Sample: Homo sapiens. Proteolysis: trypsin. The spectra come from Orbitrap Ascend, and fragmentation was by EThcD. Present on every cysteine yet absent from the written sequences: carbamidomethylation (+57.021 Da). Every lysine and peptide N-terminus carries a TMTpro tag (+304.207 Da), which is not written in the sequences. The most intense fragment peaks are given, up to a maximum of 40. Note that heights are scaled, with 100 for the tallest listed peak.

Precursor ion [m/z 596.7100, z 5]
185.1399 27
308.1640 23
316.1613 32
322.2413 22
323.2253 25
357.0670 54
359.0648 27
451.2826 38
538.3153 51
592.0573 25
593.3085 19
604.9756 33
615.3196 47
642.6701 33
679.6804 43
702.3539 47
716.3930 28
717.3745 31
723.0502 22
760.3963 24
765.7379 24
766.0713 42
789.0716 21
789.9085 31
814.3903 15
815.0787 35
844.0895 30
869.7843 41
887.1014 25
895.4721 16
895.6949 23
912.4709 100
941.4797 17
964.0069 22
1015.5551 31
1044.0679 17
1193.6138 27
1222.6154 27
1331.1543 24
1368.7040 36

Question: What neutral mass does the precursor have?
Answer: It is 2978.514 Da, since (m/z − 1.00728) × 5 gives that value.

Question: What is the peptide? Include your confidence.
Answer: ESRPHSRPYM[Oxidation]AYLQIQSPAGQSR - 0.85 or other - 0.15

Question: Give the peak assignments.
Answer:
m/z 912.4709: c21 3+
m/z 538.3153: c2
m/z 702.3539: y7
m/z 615.3196: y6
m/z 679.6804: b14 3+
m/z 766.0713: c16 3+ isotope
m/z 869.7843: c20 3+
m/z 451.2826: c1
m/z 815.0787: z21 3+
m/z 642.6701: c13 3+
m/z 604.9756: c12 3+
m/z 1015.5551: c6
m/z 789.9085: c10 2+
m/z 717.3745: b15 3+
m/z 844.0895: z22 3+
m/z 716.3930: c9 2+
m/z 1222.6154: b18-H2O 2+
m/z 765.7379: c16 3+
m/z 308.1640: y6 2+
m/z 723.0502: c15 3+
m/z 789.0716: b17 3+
m/z 593.3085: prec-NH3 5+
m/z 941.4797: c22 3+
m/z 814.3903: z8

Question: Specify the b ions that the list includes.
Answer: b14, b15 and b17.

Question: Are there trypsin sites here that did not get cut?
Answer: No missed cleavages.

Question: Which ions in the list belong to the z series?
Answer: z8, z21 and z22.